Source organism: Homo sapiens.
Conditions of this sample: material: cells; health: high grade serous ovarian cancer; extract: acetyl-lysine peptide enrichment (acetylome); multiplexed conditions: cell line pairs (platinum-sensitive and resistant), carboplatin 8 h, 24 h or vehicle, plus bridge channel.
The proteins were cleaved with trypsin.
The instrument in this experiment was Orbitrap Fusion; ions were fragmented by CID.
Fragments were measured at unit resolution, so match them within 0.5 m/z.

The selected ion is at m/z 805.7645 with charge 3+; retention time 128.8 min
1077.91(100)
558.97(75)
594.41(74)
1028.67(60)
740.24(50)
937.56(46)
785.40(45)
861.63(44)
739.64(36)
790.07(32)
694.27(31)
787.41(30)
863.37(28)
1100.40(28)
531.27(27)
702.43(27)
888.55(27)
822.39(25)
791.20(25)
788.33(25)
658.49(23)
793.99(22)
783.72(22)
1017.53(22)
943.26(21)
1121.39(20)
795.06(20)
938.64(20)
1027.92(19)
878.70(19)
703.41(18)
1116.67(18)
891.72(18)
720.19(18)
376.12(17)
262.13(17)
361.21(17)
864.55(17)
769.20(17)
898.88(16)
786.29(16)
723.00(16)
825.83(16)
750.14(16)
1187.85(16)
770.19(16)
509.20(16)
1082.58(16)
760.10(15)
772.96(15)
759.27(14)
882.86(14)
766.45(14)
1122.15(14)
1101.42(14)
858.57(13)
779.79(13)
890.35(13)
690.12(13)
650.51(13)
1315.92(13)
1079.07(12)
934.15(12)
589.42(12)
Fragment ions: 262.13 [y2 +SR] | 361.21 [y3 +V] | 531.27 [y4 +K[+42.0106]] | 694.27 [y5 +Y] | 822.39 [y7 +GA] | 937.56 [y8 +D] | 1100.40 [y9 +Y] | 650.51 [y11²⁺ +AQ] | 589.42 [b3 +[+229.1629]-VFL] | 702.43 [b4 +L] | 888.55 [b6 +GE] | 1017.53 [b7 +E] | 1116.67 [b8 +V] | 558.97 [b8²⁺] | 594.41 [b9²⁺ +A] | 658.49 [b10²⁺ +Q] | 740.24 [b11²⁺ +Y] | 825.83 [b13²⁺ +DG] | 861.63 [b14²⁺ +A] | 943.26 [b15²⁺ +Y] | 1027.92 [b16²⁺ +K[+42.0106]] | 1077.91 [b17²⁺ +V] | 934.15 [b15-H2O²⁺] | 938.64 [y8 13C] | 1101.42 [y9 13C]
Call: [+229.1629]-VFLLGEEVAQYDGAYK[+42.0106]VSR, 0.99
Modified residues: a TMT 6/10/11-plex tag on the N-terminus and acetylation on K16
Molecular formula: C108[13C]4H172N25[15N]O33
Monoisotopic mass: 2414.2685 Da
Error: +1.3 ppm
Cleavages seen: 14 of 18
Source protein: Pyruvate dehydrogenase E1 component subunit beta, mitochondrial (PDHB, P11177)
Taxon: Homo sapiens
Observed mass: 2414.272 Da
Residues the ladder does not order: V1-L3, G5-E6, S18-R19